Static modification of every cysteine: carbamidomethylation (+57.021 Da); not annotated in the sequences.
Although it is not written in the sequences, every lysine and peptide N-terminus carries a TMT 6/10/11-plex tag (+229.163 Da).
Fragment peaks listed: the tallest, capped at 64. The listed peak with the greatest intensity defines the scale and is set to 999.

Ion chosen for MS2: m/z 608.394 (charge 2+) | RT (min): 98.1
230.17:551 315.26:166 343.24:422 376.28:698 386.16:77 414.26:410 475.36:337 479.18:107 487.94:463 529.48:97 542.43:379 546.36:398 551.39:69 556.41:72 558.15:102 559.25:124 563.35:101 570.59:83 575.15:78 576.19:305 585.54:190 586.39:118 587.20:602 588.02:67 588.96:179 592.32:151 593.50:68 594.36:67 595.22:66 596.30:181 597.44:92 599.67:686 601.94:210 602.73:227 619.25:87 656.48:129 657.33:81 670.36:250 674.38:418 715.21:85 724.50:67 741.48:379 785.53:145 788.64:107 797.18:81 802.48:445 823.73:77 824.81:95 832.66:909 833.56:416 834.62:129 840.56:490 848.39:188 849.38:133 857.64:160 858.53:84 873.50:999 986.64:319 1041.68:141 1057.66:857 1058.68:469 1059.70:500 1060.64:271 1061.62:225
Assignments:
376.28	y1
475.36	y2
546.36	y3
674.38	y4
802.48	y5
873.50	y6
343.24	b1
414.26	b2
542.43	b3
670.36	b4
741.48	b5
840.56	b6
724.50	b5-NH3
315.26	a1
386.16	a2
599.67	p-H2O++
Putative peptide: LAQQAVK (99%)
Elemental formula: C49[13C]8H100N12[15N]2O14
Monoisotopic mass: 1214.7753 Da
Share of listed intensity explained: 40%
From protein: Dolichyl-diphosphooligosaccharide--protein glycosyltransferase subunit 2 (Rpn2, P25235)
Location: 621-627
Peptide ends: one end was not made by the enzyme
Residues whose order the peaks leave open: none

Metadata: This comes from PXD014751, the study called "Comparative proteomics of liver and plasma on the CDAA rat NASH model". Sample from Rattus norvegicus. Recorded for this sample: strain: Han Wistar (RjHan:WI); time: 12 weeks on diet; diet: CDAA and CSAA animals mixed in one TMT plex. Proteolysis: trypsin. Instrument: Orbitrap Fusion Lumos; fragmentation: CID. Fragment m/z values are accurate only to about 0.5.